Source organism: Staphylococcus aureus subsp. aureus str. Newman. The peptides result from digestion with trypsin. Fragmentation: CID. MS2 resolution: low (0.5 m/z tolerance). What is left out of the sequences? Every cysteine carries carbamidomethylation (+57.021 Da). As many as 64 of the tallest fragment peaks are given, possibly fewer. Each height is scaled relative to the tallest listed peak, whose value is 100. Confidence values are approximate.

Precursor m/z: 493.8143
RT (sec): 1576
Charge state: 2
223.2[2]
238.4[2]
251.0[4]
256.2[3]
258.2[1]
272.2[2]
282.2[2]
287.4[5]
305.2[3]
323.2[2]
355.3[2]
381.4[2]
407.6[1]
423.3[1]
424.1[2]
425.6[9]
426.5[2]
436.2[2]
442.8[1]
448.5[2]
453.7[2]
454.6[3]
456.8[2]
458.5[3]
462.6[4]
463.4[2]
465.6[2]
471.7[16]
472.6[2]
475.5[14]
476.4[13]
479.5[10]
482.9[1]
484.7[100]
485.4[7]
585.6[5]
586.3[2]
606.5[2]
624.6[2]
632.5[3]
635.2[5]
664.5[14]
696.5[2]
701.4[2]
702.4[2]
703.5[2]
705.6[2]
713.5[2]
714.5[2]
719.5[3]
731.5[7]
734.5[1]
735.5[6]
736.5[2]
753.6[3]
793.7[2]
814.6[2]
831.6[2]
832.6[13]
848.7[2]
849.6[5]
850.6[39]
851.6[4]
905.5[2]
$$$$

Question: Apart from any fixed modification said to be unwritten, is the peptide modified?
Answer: Yes, list a heavy SILAC label on K1 and a heavy SILAC label on K9.

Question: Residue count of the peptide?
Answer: It contains 9 residues.

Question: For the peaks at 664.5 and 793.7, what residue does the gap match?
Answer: The residue matching the gap of 129.2 is glutamate (E), residue mass 129.0.

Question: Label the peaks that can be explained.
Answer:
256.2	y2
664.5	y6
793.7	y7
850.6	y8
425.6	y8++
323.2	b3
632.5	b6
731.5	b7
832.6	b8
305.2	b3-H2O
814.6	b8-H2O
484.7	p-H2O++
851.6	y8 13C

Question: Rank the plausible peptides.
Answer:
1) K(+8.01)GEPIVVTK(+8.01), 99%

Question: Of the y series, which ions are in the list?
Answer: y2, y6, y7 and y8.